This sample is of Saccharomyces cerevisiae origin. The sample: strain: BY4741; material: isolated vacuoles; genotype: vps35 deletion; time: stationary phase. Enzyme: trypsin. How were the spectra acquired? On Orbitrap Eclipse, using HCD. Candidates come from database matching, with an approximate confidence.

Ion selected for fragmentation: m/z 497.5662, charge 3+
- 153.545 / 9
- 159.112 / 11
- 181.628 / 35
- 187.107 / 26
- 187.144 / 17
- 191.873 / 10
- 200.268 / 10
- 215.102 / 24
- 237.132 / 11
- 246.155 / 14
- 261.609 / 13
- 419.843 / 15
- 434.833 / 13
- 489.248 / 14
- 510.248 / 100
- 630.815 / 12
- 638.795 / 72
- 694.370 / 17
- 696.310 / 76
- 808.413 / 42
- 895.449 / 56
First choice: VDAADPERFDEAR
Probability: 0.90
Formula: C62H95N19O24 | Calculated monoisotopic mass: 1489.6797 Da | Mass error: -2.0 ppm | Cleavage: one end was not made by the enzyme | Order not shown by the fragments: A3-D5, P6-E11, A12-R13
Interpreted peaks: y2 at 246.155 | y8^2+ at 510.248 | y11^2+ at 638.795 | y12^2+ at 696.310 | b2 at 215.102 | a2 at 187.107